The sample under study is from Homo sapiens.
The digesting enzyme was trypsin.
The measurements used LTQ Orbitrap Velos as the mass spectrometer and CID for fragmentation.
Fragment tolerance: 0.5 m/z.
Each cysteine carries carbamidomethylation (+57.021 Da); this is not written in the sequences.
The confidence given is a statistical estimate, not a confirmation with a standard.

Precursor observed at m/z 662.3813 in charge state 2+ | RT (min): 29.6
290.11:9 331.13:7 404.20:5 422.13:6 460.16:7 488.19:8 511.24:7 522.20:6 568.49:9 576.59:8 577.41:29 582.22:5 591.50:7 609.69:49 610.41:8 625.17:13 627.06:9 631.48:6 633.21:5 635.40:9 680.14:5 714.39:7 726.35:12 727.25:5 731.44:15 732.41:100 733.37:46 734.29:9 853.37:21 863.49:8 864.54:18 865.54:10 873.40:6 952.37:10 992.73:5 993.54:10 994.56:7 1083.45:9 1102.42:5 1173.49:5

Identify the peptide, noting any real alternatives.
GLCEK(+4.03)PLASAAAK(+4.03) 99%

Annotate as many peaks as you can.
{"y6": 522.20, "y7": 635.40, "y8": 732.41, "y9": 864.54, "y10": 993.54, "y11²⁺": 577.41, "b3": 331.13, "b4": 460.16, "b8": 873.40, "b11": 1102.42, "b12": 1173.49, "y8-H2O": 714.39, "y11-H2O²⁺": 568.49, "y8 iso1": 733.37, "y9 iso1": 865.54, "y10 iso1": 994.56}

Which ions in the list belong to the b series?
b3, b4, b8, b11 and b12.

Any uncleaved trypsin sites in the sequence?
None present.